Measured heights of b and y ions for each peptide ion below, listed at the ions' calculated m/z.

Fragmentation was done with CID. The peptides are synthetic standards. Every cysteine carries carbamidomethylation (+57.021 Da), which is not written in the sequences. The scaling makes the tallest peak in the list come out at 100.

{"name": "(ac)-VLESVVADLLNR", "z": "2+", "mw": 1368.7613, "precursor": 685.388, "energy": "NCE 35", "msms": [[1195.657,4,"b11"],[1115.605,2,"y10"],[1081.614,89,"b10"],[986.563,13,"y9"],[968.530,47,"b9"],[899.531,11,"y8"],[855.446,13,"b8"],[800.462,100,"y7"],[740.419,59,"b7"],[701.394,75,"y6"],[669.382,62,"b6"],[630.357,82,"y5"],[614.848,11,"y11^2"],[570.313,41,"b5"],[558.306,3,"y10^2"],[515.330,21,"y4"],[493.785,2,"y9^2"],[471.245,9,"b4"],[402.246,30,"y3"],[384.213,15,"b3"],[289.162,53,"y2"],[255.170,7,"b2"]]}

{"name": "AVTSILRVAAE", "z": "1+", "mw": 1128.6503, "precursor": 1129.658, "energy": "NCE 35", "msms": [[1058.620,3,"y10"],[982.604,100,"b10"],[959.552,7,"y9"],[911.567,27,"b9"],[858.504,15,"y8"],[840.530,21,"b8"],[771.472,10,"y7"],[741.462,62,"b7"],[658.388,6,"y6"],[585.361,7,"b6"],[545.304,8,"y5"],[472.277,5,"b5"]]}

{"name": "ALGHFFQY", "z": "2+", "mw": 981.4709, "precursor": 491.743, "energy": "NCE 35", "msms": [[801.404,100,"b7"],[798.357,10,"y6"],[673.346,22,"b6"],[604.277,2,"y4"],[526.277,4,"b5"],[457.208,3,"y3"],[456.224,1,"y7^2"],[401.206,53,"b7^2"],[379.209,19,"b4"],[337.176,1,"b6^2"],[310.140,8,"y2"],[185.128,4,"b2"],[182.081,45,"y1"]]}

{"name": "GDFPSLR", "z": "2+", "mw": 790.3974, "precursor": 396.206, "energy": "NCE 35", "msms": [[619.356,17,"y5"],[472.288,100,"y4"],[417.177,3,"b4"],[375.235,10,"y3"],[320.124,49,"b3"],[310.182,79,"y5^2"],[236.648,4,"y4^2"],[175.119,2,"y1"],[173.056,5,"b2"]]}

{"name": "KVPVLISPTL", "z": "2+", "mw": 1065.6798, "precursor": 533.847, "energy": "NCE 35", "msms": [[935.592,4,"b9"],[839.524,13,"y8"],[737.492,10,"b7"],[650.460,100,"b6"],[643.403,5,"y6"],[468.300,3,"b9^2"],[424.292,5,"b4"],[417.776,13,"b8^2"],[417.234,91,"y4"],[330.202,11,"y3"],[233.150,3,"y2"],[228.171,3,"b2"]]}

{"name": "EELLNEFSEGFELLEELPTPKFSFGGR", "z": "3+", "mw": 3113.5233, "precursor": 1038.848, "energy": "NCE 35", "msms": [[1577.832,2,"y14"],[1537.706,2,"b13"],[1493.248,2,"y26^2"],[1470.713,2,"b26^2"],[1464.748,2,"y13"],[1428.726,13,"y25^2"],[1424.622,8,"b12"],[1413.692,2,"b24^2"],[1372.184,28,"y24^2"],[1340.157,3,"b23^2"],[1335.706,3,"y12"],[1315.642,99,"y23^2"],[1296.641,4,"b22^2"],[1295.579,4,"b11"],[1258.621,48,"y22^2"],[1206.663,6,"y11"],[1194.099,100,"y21^2"],[1120.565,93,"y20^2"],[1093.579,10,"y10"],[1091.489,3,"b9"],[1077.049,33,"y19^2"],[1012.528,64,"y18^2"],[996.526,4,"y9"],[984.017,18,"y17^2"],[962.447,5,"b8"],[910.483,20,"y16^2"],[895.478,5,"y8"],[875.415,4,"b7"],[845.962,5,"y15^2"],[798.426,4,"y7"],[789.420,10,"y14^2"],[732.878,8,"y13^2"],[728.346,6,"b6"],[670.331,3,"y6"],[668.356,5,"y12^2"],[603.835,6,"y11^2"],[599.304,2,"b5"],[547.293,3,"y10^2"],[523.262,1,"y5"],[498.767,3,"y9^2"],[485.261,3,"b4"],[448.243,2,"y8^2"],[436.230,2,"y4"],[372.177,4,"b3"]]}